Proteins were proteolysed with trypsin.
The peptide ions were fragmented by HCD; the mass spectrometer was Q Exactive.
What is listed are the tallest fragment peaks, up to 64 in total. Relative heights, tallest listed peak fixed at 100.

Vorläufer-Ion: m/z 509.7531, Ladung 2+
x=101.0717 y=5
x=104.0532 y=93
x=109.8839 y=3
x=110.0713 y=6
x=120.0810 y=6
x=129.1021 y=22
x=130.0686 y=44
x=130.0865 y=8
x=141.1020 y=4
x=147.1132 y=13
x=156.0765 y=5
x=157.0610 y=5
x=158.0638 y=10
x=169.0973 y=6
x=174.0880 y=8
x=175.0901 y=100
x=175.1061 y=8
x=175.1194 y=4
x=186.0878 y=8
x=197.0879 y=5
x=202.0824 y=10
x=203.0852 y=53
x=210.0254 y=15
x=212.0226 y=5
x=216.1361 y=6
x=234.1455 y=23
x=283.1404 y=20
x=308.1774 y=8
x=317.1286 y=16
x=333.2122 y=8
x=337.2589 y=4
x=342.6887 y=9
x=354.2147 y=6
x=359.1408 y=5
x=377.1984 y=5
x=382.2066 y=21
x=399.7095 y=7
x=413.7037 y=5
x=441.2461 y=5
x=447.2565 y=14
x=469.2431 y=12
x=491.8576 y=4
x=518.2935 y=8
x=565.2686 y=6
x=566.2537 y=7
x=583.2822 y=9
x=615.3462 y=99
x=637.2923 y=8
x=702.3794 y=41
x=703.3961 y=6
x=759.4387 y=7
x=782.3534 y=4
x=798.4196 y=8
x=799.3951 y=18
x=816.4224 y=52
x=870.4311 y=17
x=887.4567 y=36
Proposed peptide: MANSPANVSK
Confidence in the match: 0.99
Chemical formula: C41H71N13O15S; Calculated monoisotopic mass: 1017.4913 Da; Share of listed intensity explained: 79%; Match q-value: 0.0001
Fragment ions: 147.1132 y1; 234.1455 y2; 333.2122 y3; 447.2565 y4; 518.2935 y5; 615.3462 y6; 308.1774 y6++; 702.3794 y7; 816.4224 y8; 887.4567 y9; 203.0852 b2; 317.1286 b3; 129.1021 y1-H2O; 130.0865 y1-NH3; 216.1361 y2-H2O; 342.6887 y7-H2O++; 798.4196 y8-H2O; 799.3951 y8-NH3; 399.7095 y8-H2O++; 870.4311 y9-NH3; 175.0901 a2; 141.1020 internal PA-CO; 169.0973 internal PA; 174.0880 internal NS-CO; 186.0878 internal AN; 202.0824 internal NS; 283.1404 internal PAN; 382.2066 internal PANV; 469.2431 internal PANVS; 104.0532 imm. M